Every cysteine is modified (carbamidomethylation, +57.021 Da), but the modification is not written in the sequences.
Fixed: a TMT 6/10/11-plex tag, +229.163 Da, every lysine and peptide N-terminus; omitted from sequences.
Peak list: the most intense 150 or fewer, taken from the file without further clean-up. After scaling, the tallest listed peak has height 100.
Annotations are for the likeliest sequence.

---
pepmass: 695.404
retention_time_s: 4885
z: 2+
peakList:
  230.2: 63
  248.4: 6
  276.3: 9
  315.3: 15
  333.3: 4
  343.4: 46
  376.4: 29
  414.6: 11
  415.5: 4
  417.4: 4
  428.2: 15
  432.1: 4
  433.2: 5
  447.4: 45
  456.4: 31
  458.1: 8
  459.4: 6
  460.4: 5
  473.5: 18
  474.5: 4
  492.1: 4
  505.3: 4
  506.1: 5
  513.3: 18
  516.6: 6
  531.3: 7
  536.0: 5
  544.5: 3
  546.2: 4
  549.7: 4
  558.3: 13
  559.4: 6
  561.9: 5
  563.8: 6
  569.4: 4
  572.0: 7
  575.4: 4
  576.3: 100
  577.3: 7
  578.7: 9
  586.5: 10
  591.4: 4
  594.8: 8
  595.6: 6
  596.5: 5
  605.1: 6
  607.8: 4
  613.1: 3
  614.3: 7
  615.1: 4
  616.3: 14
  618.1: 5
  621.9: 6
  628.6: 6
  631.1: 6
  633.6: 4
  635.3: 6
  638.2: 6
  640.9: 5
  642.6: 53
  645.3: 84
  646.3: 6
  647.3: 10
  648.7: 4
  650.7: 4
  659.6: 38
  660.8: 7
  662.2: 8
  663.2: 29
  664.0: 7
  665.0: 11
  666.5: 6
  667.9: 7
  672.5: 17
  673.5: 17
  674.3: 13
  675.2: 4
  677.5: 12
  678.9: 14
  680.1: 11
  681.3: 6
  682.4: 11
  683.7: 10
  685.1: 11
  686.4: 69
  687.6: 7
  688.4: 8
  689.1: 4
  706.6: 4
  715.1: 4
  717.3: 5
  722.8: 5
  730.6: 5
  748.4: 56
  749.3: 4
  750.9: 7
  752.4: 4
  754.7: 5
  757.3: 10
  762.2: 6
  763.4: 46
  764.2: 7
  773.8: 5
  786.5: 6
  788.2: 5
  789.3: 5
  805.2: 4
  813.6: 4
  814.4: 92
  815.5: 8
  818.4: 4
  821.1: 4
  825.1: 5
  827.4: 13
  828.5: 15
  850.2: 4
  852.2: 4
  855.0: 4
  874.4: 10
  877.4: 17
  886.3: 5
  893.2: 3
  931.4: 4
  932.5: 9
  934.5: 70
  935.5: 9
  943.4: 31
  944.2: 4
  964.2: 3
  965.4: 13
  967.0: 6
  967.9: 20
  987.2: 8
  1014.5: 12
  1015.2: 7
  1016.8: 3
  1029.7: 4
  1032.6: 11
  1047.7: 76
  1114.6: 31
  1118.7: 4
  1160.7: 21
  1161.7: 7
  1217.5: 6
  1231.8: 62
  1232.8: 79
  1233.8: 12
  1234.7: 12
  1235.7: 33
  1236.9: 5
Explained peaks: y1 +K at 376.4; y2 +A at 447.4; y3 +Q(+0.98) at 576.3; y5 +GD at 748.4; y6 +E at 877.4; y7 +G at 934.5; y8 +L at 1047.7; b1 +L at 343.4; b2 +L at 456.4; b3 +G at 513.3; b4 +E at 642.6; b6 +GD at 814.4; b7 +Q(+0.98) at 943.4; b8 +A at 1014.5; y3-H2O at 558.3; a1 at 315.3; a2 at 428.2; prec-H2O++ at 686.4; y3 iso1 at 577.3; y5 iso1 at 749.3; b6 iso1 at 815.5; y7 iso1 at 935.5; b7 iso1 at 944.2
Best hit: LLGEGDQ(+0.98)AK, probability 99%
Intensity explained: 39%; Bonds covered: 7 of 8; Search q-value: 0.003; Neutral mass: 1388.793 Da; Order not shown by the fragments: G5-D6

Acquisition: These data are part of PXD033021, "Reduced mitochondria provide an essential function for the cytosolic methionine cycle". Sample from Paratrimastix pyriformis. Sample conditions: material: cells; tmt channels: differential centrifugation subcellular fractions (LOPIT). Proteins were digested with trypsin. Instrument: Orbitrap Fusion (fragmentation by CID). Fragments were measured at unit resolution, so match them within 0.5 m/z.